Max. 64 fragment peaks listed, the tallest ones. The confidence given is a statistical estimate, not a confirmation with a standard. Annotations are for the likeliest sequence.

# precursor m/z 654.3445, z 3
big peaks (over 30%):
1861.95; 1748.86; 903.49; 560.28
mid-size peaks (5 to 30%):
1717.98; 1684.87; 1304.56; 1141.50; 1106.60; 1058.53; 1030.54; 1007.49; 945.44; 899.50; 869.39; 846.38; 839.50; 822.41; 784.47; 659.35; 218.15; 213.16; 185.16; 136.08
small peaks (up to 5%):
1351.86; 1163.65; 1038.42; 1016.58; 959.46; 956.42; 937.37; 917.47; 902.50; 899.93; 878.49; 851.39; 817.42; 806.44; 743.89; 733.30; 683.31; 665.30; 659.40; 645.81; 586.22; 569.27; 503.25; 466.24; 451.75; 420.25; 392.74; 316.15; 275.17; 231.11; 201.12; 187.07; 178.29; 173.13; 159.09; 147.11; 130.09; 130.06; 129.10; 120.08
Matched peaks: {"y14": 1748.86, "y8": 903.49, "y15": 1861.95, "a2": 185.16, "y14-CH4SO": 1684.87, "b2": 213.16, "b8": 1058.53, "a8": 1030.54, "y8-CH4SO": 839.50, "b7": 945.44, "y2": 218.15, "y10": 1163.65, "y13²⁺": 817.42, "y6": 659.40, "int. DFEH(cam)": 586.22, "y1-H2O": 129.10, "immonium F": 120.08, "y7": 806.44, "y12²⁺": 743.89, "y2-NH3": 201.12, "y9": 1016.58, "y1-NH3": 130.09, "y1": 147.11}
Call: VLDFEH(cam)FLPM(ox)LQTVAK, low, 55%; else VLDFE(cam)HFLPM(ox)LQTVAK, very low, 20%

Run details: Taxonomy: Mus musculus. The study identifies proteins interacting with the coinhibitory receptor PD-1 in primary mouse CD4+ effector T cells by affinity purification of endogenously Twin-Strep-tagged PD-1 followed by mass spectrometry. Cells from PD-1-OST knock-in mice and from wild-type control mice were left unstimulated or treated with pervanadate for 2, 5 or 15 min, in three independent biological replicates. Short-term expanded CD4+ T cells were lysed in n-dodecyl-β-maltoside buffer. Affinity purification was on Strep-Tactin beads with D-biotin elution, then tryptic digestion. Analysis was on an Orbitrap Fusion Lumos using DDA HCD for the spectral library and SWATH-MS for quantification. The proteins underwent trypsin digestion. Which instrument? Orbitrap Fusion Lumos. Processing: isotope clusters collapsed and converted to charge 1; other peaks left as measured.